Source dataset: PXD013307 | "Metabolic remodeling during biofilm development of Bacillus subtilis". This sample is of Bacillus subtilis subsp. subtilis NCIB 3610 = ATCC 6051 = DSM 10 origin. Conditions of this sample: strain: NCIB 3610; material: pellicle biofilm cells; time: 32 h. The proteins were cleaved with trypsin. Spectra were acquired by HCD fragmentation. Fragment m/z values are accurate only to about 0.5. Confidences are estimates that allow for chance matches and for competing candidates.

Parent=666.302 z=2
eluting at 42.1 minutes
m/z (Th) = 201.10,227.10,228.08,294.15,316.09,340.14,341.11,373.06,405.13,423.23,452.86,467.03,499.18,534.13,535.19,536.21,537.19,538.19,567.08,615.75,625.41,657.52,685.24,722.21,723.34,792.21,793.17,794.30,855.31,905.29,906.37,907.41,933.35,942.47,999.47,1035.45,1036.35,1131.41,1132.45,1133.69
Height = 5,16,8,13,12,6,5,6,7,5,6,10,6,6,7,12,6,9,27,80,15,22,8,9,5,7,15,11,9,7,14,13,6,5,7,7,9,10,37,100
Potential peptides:
#1 QGM(+15.99)GSGLFDEFK	99%
Modified residues: oxidation on M3; Molecular formula: C58H86N14O20S; Calculated monoisotopic mass: 1330.5864 Da; Matched intensity: 19%; Bond coverage: 8 of 11; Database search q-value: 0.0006; Species: Bacillus subtilis; Precursor neutral mass: 1330.589 Da; Stretches of unproven order: Q1-M3, F11-K12
Explained peaks:
  294.15 y2
  316.09 b3-NH3
  373.06 b4-NH3
  405.13 y3-H2O
  423.23 y3
  534.13 b6
  538.19 y4
  657.52 precursor-H2O++
  685.24 y5
  855.31 y7
  942.47 y8
  999.47 y9